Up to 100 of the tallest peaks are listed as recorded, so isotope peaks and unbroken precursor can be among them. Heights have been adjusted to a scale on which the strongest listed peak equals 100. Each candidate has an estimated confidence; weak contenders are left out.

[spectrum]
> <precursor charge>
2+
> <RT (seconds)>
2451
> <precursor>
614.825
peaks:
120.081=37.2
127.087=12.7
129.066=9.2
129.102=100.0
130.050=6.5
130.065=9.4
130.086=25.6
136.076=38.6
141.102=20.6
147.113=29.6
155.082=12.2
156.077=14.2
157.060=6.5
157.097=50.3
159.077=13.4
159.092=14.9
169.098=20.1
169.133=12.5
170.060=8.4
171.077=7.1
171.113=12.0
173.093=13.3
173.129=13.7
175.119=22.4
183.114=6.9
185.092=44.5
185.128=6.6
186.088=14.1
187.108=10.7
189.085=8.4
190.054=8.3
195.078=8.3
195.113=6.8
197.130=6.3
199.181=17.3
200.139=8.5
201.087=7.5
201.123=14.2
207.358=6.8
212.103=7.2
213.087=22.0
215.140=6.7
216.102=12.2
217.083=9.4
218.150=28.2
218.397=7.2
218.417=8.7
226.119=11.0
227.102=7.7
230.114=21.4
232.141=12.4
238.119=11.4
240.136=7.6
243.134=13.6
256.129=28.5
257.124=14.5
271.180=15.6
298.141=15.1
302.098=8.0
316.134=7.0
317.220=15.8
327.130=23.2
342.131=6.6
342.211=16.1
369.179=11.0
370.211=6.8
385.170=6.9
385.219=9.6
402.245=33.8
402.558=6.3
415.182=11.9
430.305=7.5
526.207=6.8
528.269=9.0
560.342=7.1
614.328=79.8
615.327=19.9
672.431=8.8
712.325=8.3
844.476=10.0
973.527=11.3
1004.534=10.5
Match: SPAEGDIELVAK - 99%
Calculated mass: 1227.6347 Da
Explained intensity: 34%
Bonds covered: 8 of 11
Observed mass: 1227.635 Da
Specificity: one end was not made by the enzyme
Annotated peaks:
y1 147.113
y2 218.150
y3 317.220
y4 430.305
y6 672.431
y8 844.476
y9 973.527
b2 185.092
b3 256.129
b4 385.170
y1-H2O 129.102
y1-NH3 130.086
y2-H2O 200.139
y2-NH3 201.123
b3-H2O 238.119
a2 157.097
int. PAE 298.141
int. EGD 302.098
int. EGDI 415.182

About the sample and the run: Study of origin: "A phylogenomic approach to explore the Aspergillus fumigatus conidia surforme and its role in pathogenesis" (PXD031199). Conditions of this sample: material: conidial surface peptides (trypsin shaving); medium: potato dextrose agar. The proteins had been digested by trypsin. Recorded on Q Exactive HF.